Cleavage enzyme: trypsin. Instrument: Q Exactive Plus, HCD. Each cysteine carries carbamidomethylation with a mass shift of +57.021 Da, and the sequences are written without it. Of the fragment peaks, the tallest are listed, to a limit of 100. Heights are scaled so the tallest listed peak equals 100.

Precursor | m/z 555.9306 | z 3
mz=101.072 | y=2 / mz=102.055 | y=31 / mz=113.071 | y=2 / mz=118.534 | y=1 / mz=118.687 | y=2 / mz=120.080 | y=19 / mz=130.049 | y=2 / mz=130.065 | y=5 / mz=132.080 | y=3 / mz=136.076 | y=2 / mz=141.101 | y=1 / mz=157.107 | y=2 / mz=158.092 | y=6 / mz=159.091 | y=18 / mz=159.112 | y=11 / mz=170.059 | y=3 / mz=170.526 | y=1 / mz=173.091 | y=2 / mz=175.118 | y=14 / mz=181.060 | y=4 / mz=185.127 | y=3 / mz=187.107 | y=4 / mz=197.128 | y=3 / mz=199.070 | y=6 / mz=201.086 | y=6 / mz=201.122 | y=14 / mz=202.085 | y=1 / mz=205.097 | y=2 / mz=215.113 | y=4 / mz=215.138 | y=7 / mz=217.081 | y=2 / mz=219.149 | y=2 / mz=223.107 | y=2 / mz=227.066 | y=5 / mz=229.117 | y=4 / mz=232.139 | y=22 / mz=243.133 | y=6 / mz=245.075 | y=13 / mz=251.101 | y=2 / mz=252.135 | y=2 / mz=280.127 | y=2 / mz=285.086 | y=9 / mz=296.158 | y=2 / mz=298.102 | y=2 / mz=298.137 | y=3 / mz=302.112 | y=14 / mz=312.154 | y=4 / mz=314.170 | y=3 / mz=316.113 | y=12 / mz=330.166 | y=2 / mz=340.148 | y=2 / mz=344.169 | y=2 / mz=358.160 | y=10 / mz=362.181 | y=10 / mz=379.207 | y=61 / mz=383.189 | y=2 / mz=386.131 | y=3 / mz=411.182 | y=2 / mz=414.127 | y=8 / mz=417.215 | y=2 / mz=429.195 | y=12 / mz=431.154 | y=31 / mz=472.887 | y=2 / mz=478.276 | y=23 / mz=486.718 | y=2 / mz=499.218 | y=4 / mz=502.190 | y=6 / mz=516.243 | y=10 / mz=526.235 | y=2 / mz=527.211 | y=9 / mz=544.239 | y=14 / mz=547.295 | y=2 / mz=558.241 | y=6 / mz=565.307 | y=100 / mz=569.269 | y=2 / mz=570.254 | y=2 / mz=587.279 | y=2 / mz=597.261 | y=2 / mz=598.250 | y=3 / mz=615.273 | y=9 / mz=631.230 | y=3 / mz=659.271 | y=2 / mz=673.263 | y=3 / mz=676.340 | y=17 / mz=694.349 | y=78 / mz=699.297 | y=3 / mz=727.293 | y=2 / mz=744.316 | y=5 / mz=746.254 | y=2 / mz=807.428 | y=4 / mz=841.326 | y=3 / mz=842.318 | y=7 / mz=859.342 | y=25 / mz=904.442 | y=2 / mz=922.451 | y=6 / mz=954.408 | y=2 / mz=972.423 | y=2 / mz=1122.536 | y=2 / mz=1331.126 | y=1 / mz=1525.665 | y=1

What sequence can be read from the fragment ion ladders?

Since the precursor at m/z 555.9306 has charge 3+, its neutral mass is 1664.770 Da.

y ladder as read from the C-terminus, with water plus a proton (19.018) as the base:
y1 175.118: +156.100 = R
y2 232.139: +57.021 = G
y3 379.207: +147.068 = F
y4 478.276: +99.069 = V
y5 565.307: +87.031 = S
y6 694.349: +129.042 = E
y7 807.428: +113.079 = L/I
y8 922.451: +115.023 = D
y10 1122.536: +200.085 = possibly A + E (order not shown)
Last y ion to whole peptide (MH+): 543.24 = residues left unassigned

b series from the N-terminal end, starting value H+ (1.007):
b2 302.112: +301.105 = possibly D + W (order not shown)
b3 431.154: +129.042 = E
b4 544.239: +113.085 = L/I
b5 615.273: +71.034 = A
b6 744.316: +129.043 = E
b7 859.342: +115.026 = D
b8 972.423: +113.081 = L/I

These singly charged ions give only part of the sequence: <gap 301.105>ELAEDLESVFGR. Read L as L or I.

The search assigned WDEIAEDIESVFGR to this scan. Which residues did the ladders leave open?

- WD: calculated 301.106, observed 301.105
Peptide mass: 1664.768 Da (calculated).

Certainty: 99%
Explained peaks: {"102.055": "imm. E", "120.080": "imm. F", "157.107": "y1-H2O", "158.092": "y1-NH3", "159.091": "imm. W", "159.112": "int(SV-CO)", "173.091": "int(AE-CO)", "175.118": "y1", "185.127": "int(IA)", "187.107": "int(SV)", "199.070": "int(ES-H2O)", "201.086": "int(AE)", "201.122": "int(DI-CO)", "205.097": "int(FG)", "215.113": "y2-NH3", "215.138": "int(EI-CO)", "217.081": "int(ES)", "227.066": "int(DE-H2O)", "229.117": "int(DI)", "232.139": "y2", "243.133": "int(EI)", "245.075": "int(DE)", "296.158": "int(EIA-H2O)", "298.102": "int(AED-H2O)", "302.112": "b2", "312.154": "int(IES-H2O)", "314.170": "int(EIA)", "316.113": "int(AED)", "330.166": "int(IES)", "340.148": "int(DEI-H2O)", "358.160": "int(DEI)", "362.181": "y3-NH3", "379.207": "y3", "429.195": "int(DEIA)", "431.154": "b3", "478.276": "y4", "516.243": "a4", "544.239": "b4", "547.295": "y5-H2O", "565.307": "y5", "587.279": "a5", "597.261": "b5-H2O", "615.273": "b5", "676.340": "y6-H2O", "694.349": "y6", "744.316": "b6", "807.428": "y7", "841.326": "b7-H2O", "859.342": "b7", "904.442": "y8-H2O", "922.451": "y8", "954.408": "b8-H2O", "972.423": "b8", "1122.536": "y10"}